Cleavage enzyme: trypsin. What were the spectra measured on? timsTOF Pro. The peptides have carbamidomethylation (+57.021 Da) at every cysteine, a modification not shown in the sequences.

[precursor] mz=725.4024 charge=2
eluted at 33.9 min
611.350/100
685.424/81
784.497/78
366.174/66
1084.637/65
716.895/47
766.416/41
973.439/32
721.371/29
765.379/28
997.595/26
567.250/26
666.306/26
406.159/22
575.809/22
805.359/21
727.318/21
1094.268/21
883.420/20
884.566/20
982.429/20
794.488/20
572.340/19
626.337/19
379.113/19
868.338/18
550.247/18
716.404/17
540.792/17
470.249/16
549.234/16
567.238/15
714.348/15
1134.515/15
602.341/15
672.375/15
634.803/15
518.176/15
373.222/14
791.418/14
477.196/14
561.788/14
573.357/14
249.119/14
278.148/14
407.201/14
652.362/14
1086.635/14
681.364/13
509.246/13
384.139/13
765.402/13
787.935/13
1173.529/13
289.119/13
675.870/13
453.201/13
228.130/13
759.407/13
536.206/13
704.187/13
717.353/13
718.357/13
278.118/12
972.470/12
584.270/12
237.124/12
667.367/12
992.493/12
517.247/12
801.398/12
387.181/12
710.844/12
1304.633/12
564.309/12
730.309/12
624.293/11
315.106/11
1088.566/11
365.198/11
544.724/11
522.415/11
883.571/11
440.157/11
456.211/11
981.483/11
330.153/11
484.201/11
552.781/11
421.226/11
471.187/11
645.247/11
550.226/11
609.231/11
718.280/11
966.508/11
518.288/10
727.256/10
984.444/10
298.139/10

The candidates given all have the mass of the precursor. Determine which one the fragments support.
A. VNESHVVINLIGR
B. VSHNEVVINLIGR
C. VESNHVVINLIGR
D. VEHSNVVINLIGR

Selected: D, VEHSNVVINLIGR. For the b and y ions, the match counts are 7 for A, 7 for B, 8 for C and 11 for D.

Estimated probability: 99%
Ion assignments:
572.34	y5+
685.42	y6+ +I
784.50	y7+ +V
883.57	y8+ +V
997.60	y9+ +N
1084.64	y10+ +S
611.35	y11++ +H
675.87	y12++ +E
366.17	b3+ +VEH
453.20	b4+ +S
567.25	b5+ +N
666.31	b6+ +V
765.38	b7+ +V
992.49	b9+ +IN
602.34	y11-H2O++
667.37	y12-NH3++
549.23	b5-H2O+
550.23	b5-NH3+
1088.57	b10-NH3+
716.40	precursor-H2O++
716.90	precursor-NH3++